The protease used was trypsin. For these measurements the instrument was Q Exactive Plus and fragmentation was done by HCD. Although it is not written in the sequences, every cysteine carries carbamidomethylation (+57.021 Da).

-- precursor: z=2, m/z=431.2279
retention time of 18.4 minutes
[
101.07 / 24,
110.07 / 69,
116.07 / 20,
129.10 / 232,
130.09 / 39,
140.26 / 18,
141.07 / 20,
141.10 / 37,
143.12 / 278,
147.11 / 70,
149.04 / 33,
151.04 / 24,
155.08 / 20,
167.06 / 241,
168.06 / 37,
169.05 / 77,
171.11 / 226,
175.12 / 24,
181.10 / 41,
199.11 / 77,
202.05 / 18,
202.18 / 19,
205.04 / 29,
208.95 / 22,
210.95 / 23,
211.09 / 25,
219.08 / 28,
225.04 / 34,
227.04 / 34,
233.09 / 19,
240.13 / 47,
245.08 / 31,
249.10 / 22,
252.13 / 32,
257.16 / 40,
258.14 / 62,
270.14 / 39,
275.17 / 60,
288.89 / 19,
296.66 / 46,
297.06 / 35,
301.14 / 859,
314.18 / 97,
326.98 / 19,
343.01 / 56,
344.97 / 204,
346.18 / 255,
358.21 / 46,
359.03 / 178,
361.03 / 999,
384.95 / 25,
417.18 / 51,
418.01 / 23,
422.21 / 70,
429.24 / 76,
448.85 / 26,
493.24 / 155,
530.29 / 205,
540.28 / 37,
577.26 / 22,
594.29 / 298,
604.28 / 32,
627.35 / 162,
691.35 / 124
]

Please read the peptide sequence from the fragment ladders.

Precursor (2+) at m/z 431.2279: neutral mass 860.441 Da.

Beginning at water plus a proton (19.018), read the y ions from the C-terminus:
y1 147.11: +128.09 = K
y2 275.17: +128.06 = Q
y3 422.21: +147.04 = M(+15.99)
y4 493.24: +71.03 = A
y5 594.29: +101.05 = T
y6 691.35: +97.06 = P
How far from the last y ion to MH+? 170.10 = a gap that fits A + V, or G + L/I (order open)

Result: <gap 170.10>PTAM(ox)QK, incomplete where a mass is shown.

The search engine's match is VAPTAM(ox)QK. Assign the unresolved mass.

170.10 = VA (calculated 170.106)
The whole peptide comes to 860.443 Da, against 860.441 measured.

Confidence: 99%
Matched peaks:
- 101.07: Q immonium
- 129.10: y1-18
- 130.09: y1-17
- 143.12: a2
- 147.11: y1
- 171.11: b2
- 252.13: int(APT-18)
- 257.16: y2-18
- 258.14: y2-17
- 270.14: int(APT)
- 275.17: y2
- 314.18: y6-64^2+
- 346.18: y6^2+
- 358.21: y3-64
- 417.18: int(PTAM(ox))
- 422.21: y3
- 429.24: y4-64
- 493.24: y4
- 530.29: y5-64
- 577.26: y5-17
- 594.29: y5
- 627.35: y6-64
- 691.35: y6